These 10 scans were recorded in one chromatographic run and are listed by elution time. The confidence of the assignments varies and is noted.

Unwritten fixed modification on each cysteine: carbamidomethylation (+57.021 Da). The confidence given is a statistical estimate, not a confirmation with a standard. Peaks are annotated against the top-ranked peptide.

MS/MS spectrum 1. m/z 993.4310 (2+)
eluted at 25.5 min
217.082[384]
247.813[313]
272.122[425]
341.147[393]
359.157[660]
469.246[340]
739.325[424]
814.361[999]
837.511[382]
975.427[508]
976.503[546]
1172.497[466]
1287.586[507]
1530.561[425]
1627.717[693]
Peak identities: 1172.50 = y(11), 1627.72 = y(16), 359.16 = b(4), 814.36 = b(9), 217.08 = y(2)-17, 341.15 = b(4)-18
Suggested sequence: VSGDAGPMVATAGFCGHHSQ
Est. probability: 0.60

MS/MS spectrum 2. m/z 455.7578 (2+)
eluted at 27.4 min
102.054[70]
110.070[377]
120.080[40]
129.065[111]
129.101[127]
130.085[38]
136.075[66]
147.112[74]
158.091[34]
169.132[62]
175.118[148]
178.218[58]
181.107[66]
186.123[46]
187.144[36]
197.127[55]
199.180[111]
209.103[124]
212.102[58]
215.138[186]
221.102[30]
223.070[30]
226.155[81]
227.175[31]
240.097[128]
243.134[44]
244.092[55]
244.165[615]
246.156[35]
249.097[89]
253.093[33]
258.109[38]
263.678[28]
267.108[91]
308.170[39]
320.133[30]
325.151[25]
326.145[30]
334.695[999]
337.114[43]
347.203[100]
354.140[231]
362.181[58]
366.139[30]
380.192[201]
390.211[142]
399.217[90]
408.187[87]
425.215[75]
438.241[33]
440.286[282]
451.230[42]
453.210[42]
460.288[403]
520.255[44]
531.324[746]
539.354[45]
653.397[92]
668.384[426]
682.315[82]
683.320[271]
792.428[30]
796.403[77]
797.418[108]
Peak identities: 175.12 = y(1) +R, 246.16 = y(2) +A, 347.20 = y(3) +T, 460.29 = y(4) +L, 531.32 = y(5) +A, 668.38 = y(6) +H, 334.70 = y(6)^2, 797.42 = y(7) +E, 399.22 = y(7)^2, 243.13 = b(2) +LE, 380.19 = b(3) +H, 451.23 = b(4) +A, 158.09 = y(1)-17, 390.21 = y(7)-18^2, 362.18 = b(3)-18, 215.14 = a(2), 181.11 = HA-28 internal, 209.10 = HA internal, 249.10 = EH-18 internal, 267.11 = EH internal, 102.05 = immonium E, 110.07 = immonium H
Suggested sequence: LEHALTAR
Est. probability: 0.99
Molecular formula: C39H67N13O12; Order not fixed by the main ion series: none

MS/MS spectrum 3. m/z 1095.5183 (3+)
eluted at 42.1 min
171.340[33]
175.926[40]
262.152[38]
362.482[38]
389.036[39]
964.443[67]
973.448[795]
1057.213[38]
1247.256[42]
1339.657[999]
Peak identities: no ion series assigned
Suggested sequence: not identified

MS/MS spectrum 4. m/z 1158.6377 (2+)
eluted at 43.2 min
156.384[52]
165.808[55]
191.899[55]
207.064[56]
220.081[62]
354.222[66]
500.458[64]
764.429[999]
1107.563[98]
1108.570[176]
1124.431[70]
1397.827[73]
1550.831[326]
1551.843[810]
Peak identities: no ion series assigned
Suggested sequence: none found

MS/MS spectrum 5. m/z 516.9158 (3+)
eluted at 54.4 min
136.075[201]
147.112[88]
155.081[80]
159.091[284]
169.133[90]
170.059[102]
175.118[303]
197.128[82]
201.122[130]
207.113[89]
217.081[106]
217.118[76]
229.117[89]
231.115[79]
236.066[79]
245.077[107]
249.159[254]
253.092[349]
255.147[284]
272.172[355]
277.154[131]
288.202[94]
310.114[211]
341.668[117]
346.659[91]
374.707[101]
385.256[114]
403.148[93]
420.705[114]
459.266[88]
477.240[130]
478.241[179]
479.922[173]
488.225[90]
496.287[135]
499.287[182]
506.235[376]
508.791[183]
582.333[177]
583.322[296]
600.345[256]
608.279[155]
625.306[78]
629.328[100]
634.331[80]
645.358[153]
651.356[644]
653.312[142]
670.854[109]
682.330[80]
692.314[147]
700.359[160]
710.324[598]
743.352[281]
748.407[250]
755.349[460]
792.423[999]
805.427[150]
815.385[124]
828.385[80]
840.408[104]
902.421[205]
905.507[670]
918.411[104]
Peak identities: no ion series assigned
Suggested sequence: unknown

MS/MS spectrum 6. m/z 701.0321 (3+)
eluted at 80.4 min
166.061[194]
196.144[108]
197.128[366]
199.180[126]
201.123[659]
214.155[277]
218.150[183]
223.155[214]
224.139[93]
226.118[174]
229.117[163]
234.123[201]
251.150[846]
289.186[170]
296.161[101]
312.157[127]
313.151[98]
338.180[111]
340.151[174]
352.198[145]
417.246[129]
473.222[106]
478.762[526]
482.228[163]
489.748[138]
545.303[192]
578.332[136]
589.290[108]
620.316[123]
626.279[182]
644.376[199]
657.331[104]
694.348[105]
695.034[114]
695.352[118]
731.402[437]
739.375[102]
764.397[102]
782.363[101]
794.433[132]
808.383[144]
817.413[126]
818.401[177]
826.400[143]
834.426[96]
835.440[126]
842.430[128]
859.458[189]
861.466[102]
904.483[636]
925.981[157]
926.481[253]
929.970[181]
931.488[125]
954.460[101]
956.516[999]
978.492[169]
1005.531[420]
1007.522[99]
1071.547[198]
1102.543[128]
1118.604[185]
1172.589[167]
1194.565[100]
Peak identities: 218.15 = y(2) +AK, 289.19 = y(3) +A, 417.25 = y(4) +Q, 545.30 = y(5) +Q, 644.38 = y(6) +V, 731.40 = y(7) +S, 859.46 = y(8) +Q, 956.52 = y(9) +P, 478.76 = y(9)^2, 1194.57 = y(11) +TD[Cation:Na], 925.98 = y(17)^2, 251.15 = b(2) +LH, 352.20 = b(3) +T, 794.43 = b(7), 201.12 = y(2)-17, 842.43 = y(8)-17, 834.43 = b(15)-17^2, 223.16 = a(2), 695.03 = precursor-18^3, 695.35 = precursor-17^3, 226.12 = PQ internal, 229.12 = LD internal, 313.15 = PQS internal, 926.48 = y(17)^2 iso1
Suggested sequence: LHTTLLDITDPQSVQQAAK with a sodium ion in place of a proton (+21.982 Da) (unlocalised)
Est. probability: 0.90

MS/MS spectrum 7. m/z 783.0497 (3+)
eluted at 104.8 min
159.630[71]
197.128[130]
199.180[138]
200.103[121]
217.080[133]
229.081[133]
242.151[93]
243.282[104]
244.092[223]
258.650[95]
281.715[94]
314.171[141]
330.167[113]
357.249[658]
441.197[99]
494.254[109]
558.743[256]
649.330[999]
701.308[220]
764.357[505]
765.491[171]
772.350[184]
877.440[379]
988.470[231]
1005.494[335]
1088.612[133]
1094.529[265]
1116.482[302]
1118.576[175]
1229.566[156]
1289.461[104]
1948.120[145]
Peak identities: 649.33 = y(6), 764.36 = y(7) +D, 877.44 = y(8) +I, 1005.49 = y(9) +Q, 1118.58 = y(10) +L, 988.47 = y(18)^2, 244.09 = b(2) +N[Deamidated]Q, 701.31 = b(6), 772.35 = b(7) +A, 1116.48 = b(10) +QTD, 558.74 = b(10)^2, 1229.57 = b(11) +L, 494.25 = y(9)-18^2, 200.10 = AQ internal, 217.08 = TD internal, 242.15 = LQ internal, 330.17 = TDL internal
Suggested sequence: N[Deamidated]QKDDVAQTDLLQIDPNFGSK
Est. probability: 0.80
Runners-up: NQ[Deamidated]KDDVAQTDLLQIDPNFGSK (0.15)
The doubt is over which residue is modified.

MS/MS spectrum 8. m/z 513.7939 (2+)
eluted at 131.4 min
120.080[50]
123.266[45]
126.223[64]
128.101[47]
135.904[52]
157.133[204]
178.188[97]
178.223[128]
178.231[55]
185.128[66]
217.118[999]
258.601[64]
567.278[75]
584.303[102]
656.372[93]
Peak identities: 217.12 = y(2) +PT, 185.13 = b(2) +AI, 584.30 = b(6), 567.28 = b(6)-17, 157.13 = a(2)
Suggested sequence: AIDGLNLLPT
Est. probability: 0.75

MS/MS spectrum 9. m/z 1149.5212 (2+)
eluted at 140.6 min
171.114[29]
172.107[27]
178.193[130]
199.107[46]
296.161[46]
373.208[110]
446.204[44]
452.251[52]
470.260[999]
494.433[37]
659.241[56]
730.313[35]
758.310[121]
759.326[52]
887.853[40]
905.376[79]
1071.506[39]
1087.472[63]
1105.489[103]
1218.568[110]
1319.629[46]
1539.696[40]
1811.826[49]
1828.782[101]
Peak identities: 373.21 = y(4), 470.26 = y(5) +P, 759.33 = y(7) +CE, 659.24 = b(6), 758.31 = b(7) +V, 905.38 = b(8) +F, 1105.49 = b(10) +SL, 1218.57 = b(11) +L, 1319.63 = b(12) +T, 1539.70 = b(14) +GY, 1828.78 = b(16) +CE, 452.25 = y(5)-18, 1087.47 = b(10)-18, 730.31 = a(7), 171.11 = PT-28 internal, 199.11 = PT internal, 296.16 = PPT internal
Suggested sequence: HGGEDYVFSLLTGYCEPPTGV
Est. probability: 0.90
Molecular formula: C103H148N24O34S; Order not fixed by the main ion series: H1-Y6, S9-L10, G13-Y14, C15-E16, P18-V21

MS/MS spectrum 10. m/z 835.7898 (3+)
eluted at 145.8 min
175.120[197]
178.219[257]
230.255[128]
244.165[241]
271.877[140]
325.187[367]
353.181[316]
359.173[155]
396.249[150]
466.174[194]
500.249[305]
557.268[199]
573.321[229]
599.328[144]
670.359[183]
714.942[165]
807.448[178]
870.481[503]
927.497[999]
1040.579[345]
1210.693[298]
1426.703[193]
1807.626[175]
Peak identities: 175.12 = y(1) +R, 870.48 = y(7), 927.50 = y(8) +G, 1040.58 = y(9) +I, 1210.69 = y(11) +GI, 353.18 = b(4), 500.25 = b(5) +F, 557.27 = b(6) +G, 670.36 = b(7) +L, 325.19 = a(4)
Suggested sequence: [Glu->pyro-Glu]-EAGLFGLVNNAGVAGIIGPTPWLTR
Est. probability: 0.35

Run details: The analysed material came from Homo sapiens. Conditions of this sample: material: retinal pigment epithelium, organelle-enriched fraction; clinical group: no AMD (Minnesota Grading System stage 1). The peptides result from digestion with trypsin. Spectra from Orbitrap Fusion Lumos.